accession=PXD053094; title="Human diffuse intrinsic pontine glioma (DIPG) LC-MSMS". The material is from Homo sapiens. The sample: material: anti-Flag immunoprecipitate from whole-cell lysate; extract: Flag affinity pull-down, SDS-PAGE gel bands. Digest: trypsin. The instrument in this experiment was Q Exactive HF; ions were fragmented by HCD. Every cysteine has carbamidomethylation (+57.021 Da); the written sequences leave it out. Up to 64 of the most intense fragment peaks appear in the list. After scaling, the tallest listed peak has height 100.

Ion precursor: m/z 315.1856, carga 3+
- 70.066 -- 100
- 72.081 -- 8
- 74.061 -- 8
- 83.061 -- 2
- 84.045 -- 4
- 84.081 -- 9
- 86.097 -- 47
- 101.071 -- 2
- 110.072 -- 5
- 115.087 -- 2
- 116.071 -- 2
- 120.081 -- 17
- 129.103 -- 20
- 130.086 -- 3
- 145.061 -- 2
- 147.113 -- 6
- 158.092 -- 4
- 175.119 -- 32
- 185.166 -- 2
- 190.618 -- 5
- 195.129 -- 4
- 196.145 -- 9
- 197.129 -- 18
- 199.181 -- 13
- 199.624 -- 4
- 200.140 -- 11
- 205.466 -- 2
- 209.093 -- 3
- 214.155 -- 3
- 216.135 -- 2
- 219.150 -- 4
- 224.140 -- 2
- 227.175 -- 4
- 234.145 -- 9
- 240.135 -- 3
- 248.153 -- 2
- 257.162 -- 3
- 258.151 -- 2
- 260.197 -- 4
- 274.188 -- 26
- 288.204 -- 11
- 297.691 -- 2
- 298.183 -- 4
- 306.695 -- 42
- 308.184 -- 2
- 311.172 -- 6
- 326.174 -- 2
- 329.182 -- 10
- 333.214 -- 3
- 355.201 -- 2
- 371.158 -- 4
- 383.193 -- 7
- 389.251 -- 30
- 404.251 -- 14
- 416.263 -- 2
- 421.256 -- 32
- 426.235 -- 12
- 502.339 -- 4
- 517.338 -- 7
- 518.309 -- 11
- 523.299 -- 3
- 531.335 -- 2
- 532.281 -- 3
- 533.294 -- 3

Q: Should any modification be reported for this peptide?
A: No modifications to list.

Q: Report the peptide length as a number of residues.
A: 8 residues.

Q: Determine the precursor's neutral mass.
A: 942.535 Da = 3 × (m/z − 1.00728).

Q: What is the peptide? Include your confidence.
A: AKEPPFVR (very high, 99%)

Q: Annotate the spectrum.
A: y1 = 175.119, y2 = 274.188, y3 = 421.256, y4 = 518.309, y5²⁺ = 308.184, b2 = 200.140, b3 = 329.182, b4 = 426.235, y1-NH3 = 158.092, y2-NH3 = 257.162, b3-H2O = 311.172, immonium P = 70.066, immonium V = 72.081, immonium E-H2O = 84.045, immonium K-NH3 = 84.081, immonium F = 120.081

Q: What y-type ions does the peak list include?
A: y1, y2, y3, y4 and y5.

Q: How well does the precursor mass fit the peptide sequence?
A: The error is +6.6 ppm relative to the theoretical m/z of 315.1835.